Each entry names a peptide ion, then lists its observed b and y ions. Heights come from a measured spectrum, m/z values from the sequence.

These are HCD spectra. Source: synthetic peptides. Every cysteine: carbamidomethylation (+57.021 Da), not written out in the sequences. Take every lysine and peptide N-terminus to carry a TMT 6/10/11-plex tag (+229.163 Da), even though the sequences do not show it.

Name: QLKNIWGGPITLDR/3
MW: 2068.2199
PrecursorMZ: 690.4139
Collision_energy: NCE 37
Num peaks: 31
175.119 100 y1
290.146 5 y2
357.711 2 y6^2
358.229 29 b1
403.230 5 y3
414.789 20 b3^2
471.313 16 b2
471.810 78 b4^2
504.278 8 y4
528.352 72 b5^2
617.362 2 y5
621.392 30 b6^2
649.903 23 b7^2
678.414 55 b8^2
714.414 11 y6
726.940 6 b9^2
771.436 15 y7
783.482 21 b10^2
799.964 12 y12^2
828.457 55 y8
834.006 12 b11^2
856.506 20 y13^2
890.548 2 b12^2
942.614 7 b4
948.061 37 b13^2
1014.537 56 y9
1055.698 7 b5
1127.621 10 y10
1241.664 12 y11
1298.798 2 b7
1355.820 3 b8

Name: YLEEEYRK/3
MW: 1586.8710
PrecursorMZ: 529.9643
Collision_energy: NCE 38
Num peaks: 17
266.692 3 y2^2
348.224 100 y3^2
376.276 43 y1
393.234 29 b1
412.745 22 y4^2
477.266 28 y5^2
506.318 25 b2
541.788 5 y6^2
598.330 15 y7^2
606.809 6 b7^2
635.360 41 b3
695.440 1 y3
764.403 30 b4
893.445 25 b5
953.525 1 y5
1056.509 2 b6
1195.652 1 y7

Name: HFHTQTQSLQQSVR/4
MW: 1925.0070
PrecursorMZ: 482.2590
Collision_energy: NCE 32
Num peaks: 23
175.119 50 y1
274.187 10 y2
326.182 10 b3^2
327.842 4 b6^3
361.219 44 y3
367.229 7 b1
370.528 4 b7^3
376.706 12 b4^2
399.539 6 b8^3
440.735 35 b5^2
473.259 10 y8^2
489.278 100 y4
491.259 31 b6^2
514.298 35 b2
555.288 53 b7^2
587.812 10 y10^2
598.804 68 b8^2
617.337 100 y5
651.356 16 b3
730.421 6 y6
752.404 7 b4
817.453 6 y7
880.463 13 b5

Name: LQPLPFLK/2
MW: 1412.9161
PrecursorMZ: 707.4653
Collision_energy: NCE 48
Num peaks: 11
343.254 100 b1
376.276 46 y1
471.313 70 b2
472.313 8 y6^2
489.360 24 y2
568.366 8 b3
636.428 10 y3
681.450 8 b4
733.481 34 y4
846.565 3 y5
943.618 3 y6

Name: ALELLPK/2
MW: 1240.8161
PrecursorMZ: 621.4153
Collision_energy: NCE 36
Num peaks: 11
301.207 23 b1
376.276 11 y1
414.291 17 b2
473.328 100 y2
543.334 40 b3
586.413 17 y3
656.418 45 b4
699.497 15 y4
769.502 52 b5
828.539 14 y5
941.623 9 y6

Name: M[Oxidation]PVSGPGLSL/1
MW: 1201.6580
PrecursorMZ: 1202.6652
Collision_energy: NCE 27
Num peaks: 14
377.206 52 b1
474.258 2 b2
486.292 13 y5
543.314 8 y6
573.327 48 b3
630.346 10 y7
660.359 43 b4
717.380 41 b5
729.414 2 y8
814.433 1 b6
826.467 100 y9
871.455 7 b7
984.539 34 b8
1071.571 22 b9

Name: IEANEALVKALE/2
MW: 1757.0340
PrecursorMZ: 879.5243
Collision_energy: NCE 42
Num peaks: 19
343.254 37 b1
472.297 58 b2
543.334 23 b3
657.377 34 b4
689.440 35 y4
713.937 38 b9^2
749.456 17 b10^2
786.419 76 b5
788.508 19 y5
805.998 5 b11^2
857.457 100 b6
901.592 12 y6
970.541 70 b7
972.629 11 y7
1069.609 34 b8
1101.672 5 y8
1215.715 3 y9
1286.752 5 y10
1415.794 5 y11

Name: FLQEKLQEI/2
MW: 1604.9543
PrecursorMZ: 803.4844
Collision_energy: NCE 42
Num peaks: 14
132.102 4 y1
377.239 100 b1
490.323 52 b2
552.845 36 b5^2
609.387 14 b6^2
615.369 8 y8^2
618.381 45 b3
673.416 16 b7^2
737.937 4 b8^2
747.424 48 b4
859.545 12 y5
988.588 11 y6
1116.646 7 y7
1229.730 7 y8

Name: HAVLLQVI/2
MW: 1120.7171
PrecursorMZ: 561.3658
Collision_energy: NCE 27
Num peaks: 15
132.102 3 y1
231.170 13 y2
325.713 19 b4^2
359.229 3 y3
367.229 1 b1
382.255 21 b5^2
438.266 2 b2
446.284 100 b6^2
472.313 1 y4
495.819 23 b7^2
537.335 12 b3
650.419 22 b4
763.503 24 b5
891.561 24 b6
990.630 2 b7